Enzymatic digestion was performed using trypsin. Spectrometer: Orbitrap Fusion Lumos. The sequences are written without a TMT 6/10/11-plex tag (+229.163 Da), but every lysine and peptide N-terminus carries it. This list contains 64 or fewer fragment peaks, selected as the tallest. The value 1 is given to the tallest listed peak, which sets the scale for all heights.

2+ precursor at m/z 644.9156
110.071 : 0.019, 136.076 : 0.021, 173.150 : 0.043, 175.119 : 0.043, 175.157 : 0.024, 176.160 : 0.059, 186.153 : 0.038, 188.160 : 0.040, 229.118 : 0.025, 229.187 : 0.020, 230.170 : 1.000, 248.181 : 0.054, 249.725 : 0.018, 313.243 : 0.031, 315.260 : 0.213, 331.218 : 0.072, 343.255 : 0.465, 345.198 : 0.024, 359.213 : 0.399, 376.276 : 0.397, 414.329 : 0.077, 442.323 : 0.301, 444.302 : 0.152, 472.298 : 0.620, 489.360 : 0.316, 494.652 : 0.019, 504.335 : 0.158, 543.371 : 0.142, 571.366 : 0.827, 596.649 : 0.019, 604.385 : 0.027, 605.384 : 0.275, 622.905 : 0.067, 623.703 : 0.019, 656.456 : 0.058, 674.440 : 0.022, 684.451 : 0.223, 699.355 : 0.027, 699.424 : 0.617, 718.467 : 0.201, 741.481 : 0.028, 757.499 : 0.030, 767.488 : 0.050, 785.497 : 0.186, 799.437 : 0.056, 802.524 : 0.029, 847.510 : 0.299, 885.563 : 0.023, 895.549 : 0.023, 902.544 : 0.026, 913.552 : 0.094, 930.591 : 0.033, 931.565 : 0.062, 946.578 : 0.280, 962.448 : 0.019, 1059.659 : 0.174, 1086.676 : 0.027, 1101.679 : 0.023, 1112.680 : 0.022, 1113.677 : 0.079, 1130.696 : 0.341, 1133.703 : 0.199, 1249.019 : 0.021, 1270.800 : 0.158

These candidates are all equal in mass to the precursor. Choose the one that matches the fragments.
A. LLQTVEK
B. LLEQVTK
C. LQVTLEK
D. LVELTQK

Answer: D

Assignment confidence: firm
Annotated peaks: 229.118 int VE | 230.170 intact tag | 315.260 a1 | 343.255 b1 | 376.276 y1 | 414.329 a2 | 442.323 b2 | 504.335 y2 | 543.371 a3 | 571.366 b3 | 605.384 y3 | 656.456 a4 | 684.451 b4 | 718.467 y4 | 757.499 a5 | 767.488 b5-H2O | 785.497 b5 | 847.510 y5 | 885.563 a6 | 895.549 b6-H2O | 913.552 b6 | 946.578 y6